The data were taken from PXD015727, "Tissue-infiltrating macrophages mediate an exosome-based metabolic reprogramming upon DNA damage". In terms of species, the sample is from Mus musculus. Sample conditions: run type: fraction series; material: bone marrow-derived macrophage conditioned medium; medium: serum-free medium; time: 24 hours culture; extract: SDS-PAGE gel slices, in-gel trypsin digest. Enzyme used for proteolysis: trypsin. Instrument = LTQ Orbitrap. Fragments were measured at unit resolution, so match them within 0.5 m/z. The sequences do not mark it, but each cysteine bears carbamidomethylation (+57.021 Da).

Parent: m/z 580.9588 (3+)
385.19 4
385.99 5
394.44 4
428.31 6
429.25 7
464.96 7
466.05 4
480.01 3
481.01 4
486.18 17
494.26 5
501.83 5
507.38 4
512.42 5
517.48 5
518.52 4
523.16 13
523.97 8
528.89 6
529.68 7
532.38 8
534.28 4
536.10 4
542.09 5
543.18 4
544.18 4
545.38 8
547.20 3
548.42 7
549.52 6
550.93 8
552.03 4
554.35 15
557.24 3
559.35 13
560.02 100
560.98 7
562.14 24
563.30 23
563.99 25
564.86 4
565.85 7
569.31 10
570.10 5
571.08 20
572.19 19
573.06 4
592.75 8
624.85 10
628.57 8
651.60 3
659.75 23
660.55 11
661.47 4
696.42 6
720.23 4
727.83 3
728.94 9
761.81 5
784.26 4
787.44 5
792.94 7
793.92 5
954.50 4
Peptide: GVEHAM[Oxidation]ANKQVCKPR
Confidence in the match: 95%
Not ruled out: -
Modifications: oxidation on M6 | Chemical formula: C71H121N25O22S2 | Calculated mass: 1739.8559 Da | Precursor mass error: -0.8 ppm | Share of listed intensity explained: 35% | Bond coverage: 7 of 14 | Taxon: Mus musculus | Stretches of unproven order: V2-E3, A7-K9, Q10-V11, C12-R15
What each peak is: 560.02 (y4) | 787.44 (y6) | 550.93 (y9++) | 659.75 (y11++) | 486.18 (y12+++) | 562.14 (y14+++) | 494.26 (b5) | 954.50 (b9) | 523.16 (b14+++ or y13-H2O+++) | 560.98 (y4 isotope)